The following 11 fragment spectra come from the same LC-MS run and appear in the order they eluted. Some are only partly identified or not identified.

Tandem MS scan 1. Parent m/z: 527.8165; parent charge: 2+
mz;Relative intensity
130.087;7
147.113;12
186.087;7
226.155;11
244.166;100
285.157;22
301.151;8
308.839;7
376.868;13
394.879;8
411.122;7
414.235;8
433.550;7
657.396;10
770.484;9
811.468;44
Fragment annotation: y_2 244.166, b_7 811.468, b_3 285.157, y_1 147.113, y_2-H2O 226.155, y_5 657.396, y_6 770.484, internal K[Carbamidomethyl]D 301.151, internal LK[Carbamidomethyl]D 414.235, y_1-NH3 130.087, internal GQ 186.087
Candidate sequences:
1) VGQLLK[Carbamidomethyl]DPK, 0.45
2) VGQLLKD[Carbamidomethyl]PK, 0.30
The peaks do not settle the modification site.
Observed mass: 1053.618 Da

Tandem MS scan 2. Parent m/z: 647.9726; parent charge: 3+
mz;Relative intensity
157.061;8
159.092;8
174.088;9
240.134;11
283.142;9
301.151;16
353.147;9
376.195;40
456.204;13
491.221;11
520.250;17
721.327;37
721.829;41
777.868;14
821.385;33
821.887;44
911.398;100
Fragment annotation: y_8 911.398, y_14^2+i 821.887, y_12^2+i 721.829, y_4 376.195, y_12^2 721.327, y_14^2 821.385, y_9^2 520.250, b_3 301.151, y_13^2 777.868, y_8^2 456.204, y_5 491.221, a_2 174.088, b_3-H2O 283.142, immonium W 159.092
Candidate sequences:
1) NSVSLSWEKPEH[Carbamidomethyl]DGGSR, 0.30
2) NSVSLSWEKPE[Carbamidomethyl]HDGGSR, 0.05
The peaks do not settle the modification site.
Observed mass: 1940.896 Da

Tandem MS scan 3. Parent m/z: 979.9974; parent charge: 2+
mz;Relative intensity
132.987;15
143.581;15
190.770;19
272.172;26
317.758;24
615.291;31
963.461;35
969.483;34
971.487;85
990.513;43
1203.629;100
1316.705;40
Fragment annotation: y_10 1203.629, p-NH3^2 971.487, y_8 990.513, y_11 1316.705, b_8 969.483, y_2 272.172
Candidate sequences:
1) LYDNHLGK[Formyl]SNNFQKPR, 0.40
Observed mass: 1957.980 Da

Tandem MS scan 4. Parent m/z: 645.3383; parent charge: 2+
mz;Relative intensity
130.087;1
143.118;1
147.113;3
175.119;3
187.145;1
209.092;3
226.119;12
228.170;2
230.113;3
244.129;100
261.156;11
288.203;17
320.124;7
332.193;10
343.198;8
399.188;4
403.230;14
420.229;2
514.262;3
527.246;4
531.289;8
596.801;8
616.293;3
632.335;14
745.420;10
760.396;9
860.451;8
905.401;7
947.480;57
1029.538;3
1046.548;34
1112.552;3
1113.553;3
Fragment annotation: b_2 244.129, y_9 947.480, y_10 1046.548, y_6 632.335, y_4 403.230, b_2-H2O 226.119, y_2 261.156, y_7 745.420, y_3 332.193, y_5 531.289, b_3 343.198, y_8 860.451, b_5-H2O 527.246, internal TQ 230.113, y_1 147.113, y_5-NH3 514.262, y_1-NH3 130.087
Candidate sequences:
1) SK[Formyl]VSDLTQAANK, 0.85
Modified residues: formylation on K2
Elemental formula: C53H92N16O21
Source protein: Desmin (Des, P31001)
Protein's organism: Mus musculus
Observed mass: 1288.662 Da

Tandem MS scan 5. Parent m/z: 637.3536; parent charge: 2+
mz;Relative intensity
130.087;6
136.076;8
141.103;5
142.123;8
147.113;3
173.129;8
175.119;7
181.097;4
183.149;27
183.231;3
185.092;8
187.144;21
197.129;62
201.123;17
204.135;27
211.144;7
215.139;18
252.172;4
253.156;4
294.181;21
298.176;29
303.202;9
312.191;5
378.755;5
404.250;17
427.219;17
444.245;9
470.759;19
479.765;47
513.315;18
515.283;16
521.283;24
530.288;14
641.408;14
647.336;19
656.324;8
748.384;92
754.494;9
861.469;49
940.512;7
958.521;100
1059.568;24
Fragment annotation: no assignments
Candidate sequences: no peptide assigned
Observed mass: 1272.693 Da

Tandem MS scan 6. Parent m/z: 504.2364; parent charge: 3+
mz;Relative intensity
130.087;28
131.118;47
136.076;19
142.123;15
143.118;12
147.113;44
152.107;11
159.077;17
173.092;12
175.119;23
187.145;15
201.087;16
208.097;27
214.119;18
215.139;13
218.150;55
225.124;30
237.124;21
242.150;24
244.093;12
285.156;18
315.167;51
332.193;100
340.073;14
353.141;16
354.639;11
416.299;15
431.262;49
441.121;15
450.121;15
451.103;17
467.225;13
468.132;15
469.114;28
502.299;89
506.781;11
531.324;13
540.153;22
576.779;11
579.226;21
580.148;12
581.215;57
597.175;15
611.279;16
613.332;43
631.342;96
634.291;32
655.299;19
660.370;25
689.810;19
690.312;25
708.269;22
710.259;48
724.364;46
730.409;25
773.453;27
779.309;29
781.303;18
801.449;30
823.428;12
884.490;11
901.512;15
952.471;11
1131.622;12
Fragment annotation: y_3 332.193, y_6 631.342, y_5 502.299, b_5 581.215, y_2 218.150, y_3-NH3 315.167, y_4 431.262, b_6 710.259, y_1 147.113, y_6-H2O 613.332, b_2-NH3 225.124, y_8 801.449, y_1-NH3 130.087, internal DAE[Cation:Al]E 469.114, y_7 730.409, y_13-H2O^2 690.312, b_2 242.150, internal AVN 285.156, b_7 781.303, internal VN 214.119, internal EA 201.087, internal QDAE[Cation:Al] 468.132, internal DAE[Cation:Al] 340.073, internal QD 244.093, internal EA-CO 173.092
Candidate sequences:
1) LQDAEEAVEAVNAK + an aluminium ion in place of three protons (+23.958 Da) (site open), 0.90
Observed mass: 1509.687 Da

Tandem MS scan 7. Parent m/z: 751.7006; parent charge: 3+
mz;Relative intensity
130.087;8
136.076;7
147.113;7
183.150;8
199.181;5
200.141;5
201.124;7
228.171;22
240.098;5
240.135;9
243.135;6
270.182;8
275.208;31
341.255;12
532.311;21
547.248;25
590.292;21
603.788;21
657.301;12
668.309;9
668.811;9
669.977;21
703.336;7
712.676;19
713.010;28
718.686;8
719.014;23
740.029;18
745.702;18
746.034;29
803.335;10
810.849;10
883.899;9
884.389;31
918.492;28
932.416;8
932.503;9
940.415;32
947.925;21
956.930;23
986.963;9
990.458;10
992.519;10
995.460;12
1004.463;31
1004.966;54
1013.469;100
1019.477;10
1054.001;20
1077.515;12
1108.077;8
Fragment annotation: y_17^2 1013.469, y_17-NH3^2 1004.966, y_2 275.208, y_17-H2O^2 1004.463, p-NH3^3 746.034, y_8 918.492, b_9^2 547.248, y_16^2 956.930, b_2 228.171, y_16-H2O^2 947.925, y_4 532.311, b_10^2 603.788, b_18^2 1054.001, p-H2O^3 745.702, y_18^2 1077.515, b_3 341.255, y_11^2 657.301, b_11^2+i 668.811, y_15-NH3^2 883.899, b_11^2 668.309, y_1-NH3 130.087, y_18^3 718.686, internal SL 201.124, y_1 147.113, internal LE 243.135
Candidate sequences:
1) VKLEQQVDDLEGSLEQEKK plus a calcium ion in place of two protons (+37.947 Da), site not determined, 0.90
Observed mass: 2252.080 Da

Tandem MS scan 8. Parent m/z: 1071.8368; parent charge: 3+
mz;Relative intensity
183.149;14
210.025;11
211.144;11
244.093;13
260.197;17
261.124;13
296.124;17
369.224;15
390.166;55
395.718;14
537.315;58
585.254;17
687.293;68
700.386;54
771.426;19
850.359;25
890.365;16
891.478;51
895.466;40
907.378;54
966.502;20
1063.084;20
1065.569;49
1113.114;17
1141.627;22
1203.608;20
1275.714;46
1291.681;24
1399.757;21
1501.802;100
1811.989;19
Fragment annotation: y_14 1501.802, b_6 687.293, y_5 537.315, internal EPY 390.166, b_8 907.378, y_10 1065.569, y_12 1275.714, y_8 895.466, b_7 850.359, y_9 966.502, y_3 369.224, internal PI-CO 183.149, internal EN 244.093, internal PY 261.124, internal PI 211.144
Candidate sequences:
1) [Carbamidomethyl]-VSAENEYGVGEPYEMPEPIVATEQPAPPR, 0.35
Observed mass: 3212.489 Da

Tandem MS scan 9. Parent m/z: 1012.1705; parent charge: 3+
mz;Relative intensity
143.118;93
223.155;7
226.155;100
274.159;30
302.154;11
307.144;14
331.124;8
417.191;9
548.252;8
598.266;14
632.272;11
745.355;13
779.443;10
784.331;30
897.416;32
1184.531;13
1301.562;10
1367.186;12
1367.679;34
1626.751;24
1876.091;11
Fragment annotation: a_1 143.118, y_24^2+i 1367.679, y_7 897.416, a_2 274.159, y_6 784.331, y_4 598.266, y_2 307.144, b_6 745.355, y_10 1184.531, y_24^2 1367.186, b_2 302.154, b_5 632.272, y_3-H2O 417.191, internal SEN 331.124
Candidate sequences:
1) [Carbamidomethyl]-IMSENLLTSIHILNVDTADIGEYQC[Carbamidomethyl]K, 0.35
Observed mass: 3033.490 Da

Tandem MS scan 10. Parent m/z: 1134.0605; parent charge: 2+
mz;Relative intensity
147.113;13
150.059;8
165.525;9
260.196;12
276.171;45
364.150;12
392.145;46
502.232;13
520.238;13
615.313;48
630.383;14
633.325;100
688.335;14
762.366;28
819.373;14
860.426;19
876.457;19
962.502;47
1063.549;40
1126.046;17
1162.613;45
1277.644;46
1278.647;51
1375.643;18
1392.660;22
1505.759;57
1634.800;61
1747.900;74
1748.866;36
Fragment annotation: b_5 633.325, y_15 1747.900, y_14 1634.800, y_13 1505.759, y_11+i 1278.647, b_5-H2O 615.313, y_8 962.502, b_3 392.145, y_11 1277.644, internal FK 276.171, y_10 1162.613, y_9 1063.549, b_6 762.366, b_12 1392.660, b_12-NH3 1375.643, y_12-NH3^2 688.335, y_5 630.383, b_14^2 819.373, y_1 147.113, b_4 520.238, b_4-H2O 502.232, y_2 260.196, a_3 364.150
Candidate sequences:
1) [Formyl]-SEFKLELDDVTSNMEQIIK, 0.75
2) SEFK[Formyl]LELDDVTSNMEQIIK, 0.10
The peaks do not settle the modification site.
Observed mass: 2266.106 Da

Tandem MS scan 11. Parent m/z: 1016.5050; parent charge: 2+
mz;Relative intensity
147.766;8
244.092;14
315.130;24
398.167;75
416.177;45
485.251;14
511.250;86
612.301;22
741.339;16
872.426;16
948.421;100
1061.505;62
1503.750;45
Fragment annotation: y_7 948.421, b_5-H2O 511.250, b_4-H2O 398.167, y_8 1061.505, b_4 416.177, y_12 1503.750, b_3 315.130, b_6-H2O 612.301, b_7-H2O 741.339, b_2 244.092, y_3 485.251
Candidate sequences:
1) [Formyl]-TNATITELVIGNEYYFR, 0.85
Modified residues: formylation on the N-terminus
Elemental formula: C92H138N22O30
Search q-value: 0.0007
Source protein: Myosin-binding protein C, slow-type (Mybpc1, A0A571BEN1)
Protein's organism: Mus musculus
Observed mass: 2030.995 Da

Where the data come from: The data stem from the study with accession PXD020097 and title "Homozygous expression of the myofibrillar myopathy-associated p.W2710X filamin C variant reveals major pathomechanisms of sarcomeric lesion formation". Biological source: Mus musculus. Experimental condition: material: soleus muscle fiber sarcoplasm, laser-microdissected; extract: tryptic digest. Protease: trypsin. Run on Q Exactive.